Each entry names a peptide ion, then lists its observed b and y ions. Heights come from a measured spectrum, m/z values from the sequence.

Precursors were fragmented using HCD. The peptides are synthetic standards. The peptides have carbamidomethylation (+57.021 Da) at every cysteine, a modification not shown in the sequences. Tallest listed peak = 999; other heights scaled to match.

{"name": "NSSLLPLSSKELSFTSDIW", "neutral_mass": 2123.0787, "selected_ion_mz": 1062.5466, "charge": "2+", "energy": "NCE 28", "m_z": [202.082, 205.097, 289.114, 318.181, 402.198, 514.293, 515.282, 612.335, 621.288, 725.419, 805.409, 812.451, 903.960, 968.472, 1027.578, 1156.621, 1269.705, 1312.642, 1356.737, 1399.674, 1503.805, 1609.811, 1722.895, 1806.912], "y": [744, 332, 391, 334, 999, 34, 591, 68, 31, 65, 45, 38, 54, 29, 29, 103, 178, 66, 90, 113, 47, 634, 51, 97], "label": ["b2", "y1", "b3", "y2", "b4", "b10^2", "b5", "b6", "y5", "b7", "y14^2", "b8", "b17^2", "y8", "b10", "b11", "b12", "y11", "b13", "y12", "b14", "y14", "y15", "b17"]}

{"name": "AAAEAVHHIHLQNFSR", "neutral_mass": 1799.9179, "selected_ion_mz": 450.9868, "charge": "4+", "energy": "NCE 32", "m_z": [143.081, 175.119, 214.119, 262.151, 326.164, 343.161, 382.706, 384.209, 409.219, 430.227, 451.236, 463.250, 486.929, 507.778, 523.262, 529.943, 553.622, 576.307, 577.301, 644.837, 651.321, 694.371, 729.889, 764.405, 787.385, 794.411, 829.929, 901.464, 1014.548, 1151.607], "y": [750, 194, 38, 90, 33, 102, 54, 14, 101, 328, 543, 134, 332, 104, 358, 248, 547, 699, 255, 999, 507, 284, 678, 495, 16, 285, 36, 614, 308, 179], "label": ["b2", "y1", "b3", "y2", "y5^2", "b4", "y6^2", "b11^3", "y3", "y10^3", "y7^2", "y11^3", "y12^3", "y8^2", "y4", "y13^3", "y14^3", "y9^2", "y15^3", "y10^2", "y5", "y11^2", "y12^2", "y6", "b8", "y13^2", "y14^2", "y7", "y8", "y9"]}

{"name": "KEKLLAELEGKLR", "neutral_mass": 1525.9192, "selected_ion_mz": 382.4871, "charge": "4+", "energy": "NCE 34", "m_z": [175.119, 208.653, 237.163, 258.145, 288.203, 301.685, 306.708, 342.226, 358.227, 386.240, 406.747, 416.298, 422.748, 458.267, 473.319, 499.324, 514.809, 571.351, 602.362, 612.408, 683.445, 715.446, 812.488, 844.489, 915.526, 1028.610], "y": [353, 43, 340, 126, 725, 55, 11, 11, 324, 85, 19, 133, 195, 391, 999, 82, 84, 34, 757, 11, 10, 432, 37, 118, 113, 8], "label": ["y1", "y3^2", "y4^2", "b2", "y2", "y5^2", "b5^2", "b6^2", "y6^2", "b3", "b7^2", "y3", "y7^2", "y8^2", "y4", "b4", "y9^2", "y10^2", "y5", "b5", "b6", "y6", "b7", "y7", "y8", "y9"]}

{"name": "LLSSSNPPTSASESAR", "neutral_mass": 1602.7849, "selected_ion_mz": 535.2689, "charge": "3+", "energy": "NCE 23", "m_z": [175.119, 227.175, 275.135, 310.654, 314.207, 333.188, 354.170, 453.220, 462.231, 501.746, 549.263, 558.768, 602.314, 620.300, 689.316, 699.367, 707.332, 745.858, 808.380, 897.468, 905.432, 1002.485, 1055.537], "y": [17, 400, 20, 23, 30, 27, 37, 47, 96, 999, 306, 31, 182, 90, 327, 39, 152, 32, 91, 29, 139, 83, 15], "label": ["y1", "b2", "y5^2", "y6^2", "b3", "y3", "y7^2", "y9^2", "y4", "y10^2", "y5", "y11^2", "b6", "y6", "y14^2", "b7", "y7", "y15^2", "y8", "b9", "y9", "y10", "b11"]}